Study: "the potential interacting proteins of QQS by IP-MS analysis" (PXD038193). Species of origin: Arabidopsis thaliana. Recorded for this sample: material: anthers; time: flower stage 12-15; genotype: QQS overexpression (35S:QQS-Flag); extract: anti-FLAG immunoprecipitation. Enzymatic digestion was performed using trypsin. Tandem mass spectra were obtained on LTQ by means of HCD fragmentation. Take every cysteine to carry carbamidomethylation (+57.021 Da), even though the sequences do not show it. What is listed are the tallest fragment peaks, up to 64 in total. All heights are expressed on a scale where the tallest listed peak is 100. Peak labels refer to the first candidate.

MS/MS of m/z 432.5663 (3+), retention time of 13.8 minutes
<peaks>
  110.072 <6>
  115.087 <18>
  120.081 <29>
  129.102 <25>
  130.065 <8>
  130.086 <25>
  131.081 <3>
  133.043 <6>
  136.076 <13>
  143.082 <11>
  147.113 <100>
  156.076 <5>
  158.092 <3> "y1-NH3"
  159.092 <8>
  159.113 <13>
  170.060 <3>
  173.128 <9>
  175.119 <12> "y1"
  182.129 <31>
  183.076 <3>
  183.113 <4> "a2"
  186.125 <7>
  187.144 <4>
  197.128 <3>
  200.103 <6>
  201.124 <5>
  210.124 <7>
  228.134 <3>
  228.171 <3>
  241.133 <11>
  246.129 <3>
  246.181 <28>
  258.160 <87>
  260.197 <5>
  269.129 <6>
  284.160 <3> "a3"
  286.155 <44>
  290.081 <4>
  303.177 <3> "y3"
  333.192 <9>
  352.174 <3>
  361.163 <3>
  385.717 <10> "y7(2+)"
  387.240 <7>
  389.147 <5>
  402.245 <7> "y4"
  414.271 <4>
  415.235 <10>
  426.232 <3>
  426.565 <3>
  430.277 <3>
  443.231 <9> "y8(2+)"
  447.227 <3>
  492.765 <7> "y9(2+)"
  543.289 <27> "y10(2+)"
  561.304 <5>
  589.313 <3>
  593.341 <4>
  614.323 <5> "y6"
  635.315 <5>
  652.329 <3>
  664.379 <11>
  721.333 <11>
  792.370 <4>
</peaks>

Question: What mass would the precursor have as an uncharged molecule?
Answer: Subtract 1.00728 from the m/z and multiply the result by 3: 1294.677 Da.

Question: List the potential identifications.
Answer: (-17.03)-QVTVDRPDVAGR (good, 90%)

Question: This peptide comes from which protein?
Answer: ATP-dependent zinc metalloprotease FTSH 5, chloroplastic (FTSH5, Q9FH02), residues 414 to 425; number of other genes with the same peptide: 5.

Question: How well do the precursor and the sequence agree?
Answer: Calc. m/z 432.5616, error +10.9 ppm.

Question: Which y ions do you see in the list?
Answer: y1, y3, y4, y6, y7, y8, y9 and y10.